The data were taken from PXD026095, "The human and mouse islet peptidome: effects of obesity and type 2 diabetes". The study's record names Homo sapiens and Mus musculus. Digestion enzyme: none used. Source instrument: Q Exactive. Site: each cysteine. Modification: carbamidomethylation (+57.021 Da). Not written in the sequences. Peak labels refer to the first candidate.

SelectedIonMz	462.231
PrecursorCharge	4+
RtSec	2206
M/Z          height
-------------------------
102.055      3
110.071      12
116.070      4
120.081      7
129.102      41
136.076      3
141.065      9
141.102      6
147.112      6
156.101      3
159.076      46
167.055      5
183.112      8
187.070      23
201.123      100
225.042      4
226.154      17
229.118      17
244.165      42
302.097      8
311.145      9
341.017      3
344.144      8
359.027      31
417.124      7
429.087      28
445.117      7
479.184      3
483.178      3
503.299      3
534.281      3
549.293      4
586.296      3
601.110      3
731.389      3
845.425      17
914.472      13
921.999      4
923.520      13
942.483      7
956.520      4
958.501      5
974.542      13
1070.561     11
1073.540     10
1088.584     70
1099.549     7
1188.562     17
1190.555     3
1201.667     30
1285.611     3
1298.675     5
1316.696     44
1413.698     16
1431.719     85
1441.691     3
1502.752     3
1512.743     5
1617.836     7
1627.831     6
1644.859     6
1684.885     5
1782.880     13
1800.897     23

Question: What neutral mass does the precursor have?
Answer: Applying (m/z − 1.00728) × 4 yields 1844.895 Da.

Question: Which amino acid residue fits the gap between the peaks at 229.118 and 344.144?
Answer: It works out to 115.026, which fits aspartate (D) (residue mass 115.027).

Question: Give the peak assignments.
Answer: 147.112 = y1 +K, 244.165 = y2 +P, 503.299 = y4 +MK, 974.542 = y8, 1088.584 = y9 +N, 1201.667 = y10 +I, 1316.696 = y11 +D, 1431.719 = y12 +D, 1502.752 = y13 +A, 229.118 = b2 +DL, 344.144 = b3 +D, 129.102 = y1-H2O, 226.154 = y2-H2O, 1298.675 = y11-H2O, 1413.698 = y12-H2O, 201.123 = a2, 159.076 = int(DA-CO), 187.070 = int(DA), 302.097 = int(DAD), 417.124 = int(DADD), 102.055 = imm. E

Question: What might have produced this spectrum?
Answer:
1. DLDADDINSRVEMKPK [99%]

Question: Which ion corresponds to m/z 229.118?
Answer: m/z 229.118: b2, the first 2 residues (DL), charge 1+.